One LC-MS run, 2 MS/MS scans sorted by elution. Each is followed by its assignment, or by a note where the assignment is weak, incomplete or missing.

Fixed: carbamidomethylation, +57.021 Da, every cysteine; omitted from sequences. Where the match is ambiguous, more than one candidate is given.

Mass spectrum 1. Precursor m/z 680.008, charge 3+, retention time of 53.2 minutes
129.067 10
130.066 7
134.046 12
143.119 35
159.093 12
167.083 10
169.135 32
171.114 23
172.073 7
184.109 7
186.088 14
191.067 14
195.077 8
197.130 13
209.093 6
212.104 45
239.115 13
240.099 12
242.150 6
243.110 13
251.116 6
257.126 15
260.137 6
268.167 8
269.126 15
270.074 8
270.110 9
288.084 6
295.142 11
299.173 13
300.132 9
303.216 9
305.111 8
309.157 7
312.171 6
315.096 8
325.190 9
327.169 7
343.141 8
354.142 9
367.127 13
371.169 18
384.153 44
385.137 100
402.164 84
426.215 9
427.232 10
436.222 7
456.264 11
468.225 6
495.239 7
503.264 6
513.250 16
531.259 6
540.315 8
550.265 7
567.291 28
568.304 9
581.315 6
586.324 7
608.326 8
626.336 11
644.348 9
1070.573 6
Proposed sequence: GLSSWLGLQQPVAGGGQPNGD
Match confidence: fairly high
Monoisotopic mass: 2036.9916 Da
Interpreted peaks: 129.067 = int. AG, 134.046 = y1, 143.119 = a2, 159.093 = Imm-W, 169.135 = int. PV-CO, 171.114 = b2, 172.073 = int. NG, 184.109 = int. PN-CO, 186.088 = int. GQ, 191.067 = y2, 197.130 = int. PV, 212.104 = int. PN, 242.150 = int. LQ, 243.110 = int. GGQ, 257.126 = int. QQ, 268.167 = int. PVA, 269.126 = int. PNG, 288.084 = y3-NH3, 299.173 = int. GLQ, 300.132 = int. GGGQ, 305.111 = y3, 325.190 = int. QPV, 327.169 = b4-H2O, 384.153 = y4-H2O, 385.137 = y4-NH3, 402.164 = y4, 427.232 = int. GLQQ, 503.264 = a5, 513.250 = b5-H2O, 531.259 = b5, 626.336 = b6-H2O, 644.348 = b6, 1070.573 = b10

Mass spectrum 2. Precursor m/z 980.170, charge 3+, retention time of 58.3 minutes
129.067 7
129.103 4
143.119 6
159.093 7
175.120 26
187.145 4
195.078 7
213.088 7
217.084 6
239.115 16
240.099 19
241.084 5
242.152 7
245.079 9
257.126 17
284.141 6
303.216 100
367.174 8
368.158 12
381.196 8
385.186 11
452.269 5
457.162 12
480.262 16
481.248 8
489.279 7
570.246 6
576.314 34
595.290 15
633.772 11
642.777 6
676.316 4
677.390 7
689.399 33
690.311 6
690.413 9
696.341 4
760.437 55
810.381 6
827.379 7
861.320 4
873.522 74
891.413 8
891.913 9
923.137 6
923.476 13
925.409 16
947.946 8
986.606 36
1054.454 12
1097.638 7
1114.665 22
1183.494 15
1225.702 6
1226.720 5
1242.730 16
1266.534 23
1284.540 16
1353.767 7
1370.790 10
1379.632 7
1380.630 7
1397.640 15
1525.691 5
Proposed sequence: AVPPWVDTN(deam)DEETIQQQILALSADKR
Match confidence: medium
Competing matches: AVPPWVDTNDEETIQQQILALSADKR as its M+1 isotope [very low]
A deamidated peptide is hard to tell from a heavier isotope of the unmodified one.
Interpreted peaks for the first candidate: 143.119 = a2, 159.093 = Imm-W, 175.120 = y1, 217.084 = int. DT, 242.152 = int. IQ, 245.079 = int. DE, 257.126 = int. QQ, 284.141 = int. PW, 303.216 = y2, 381.196 = int. PPW, 385.186 = int. QQQ, 480.262 = int. VPPW, 489.279 = y4, 576.314 = y5, 595.290 = int. PPWVD, 689.399 = y6, 696.341 = int. PPWVDT, 760.437 = y7, 873.522 = y8, 923.476 = y24^3, 986.606 = y9, 1097.638 = y10-NH3, 1114.665 = y10, 1225.702 = y11-NH3, 1242.730 = y11, 1353.767 = y12-NH3, 1370.790 = y12

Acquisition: This sample is of Homo sapiens origin. Frag. method: HCD.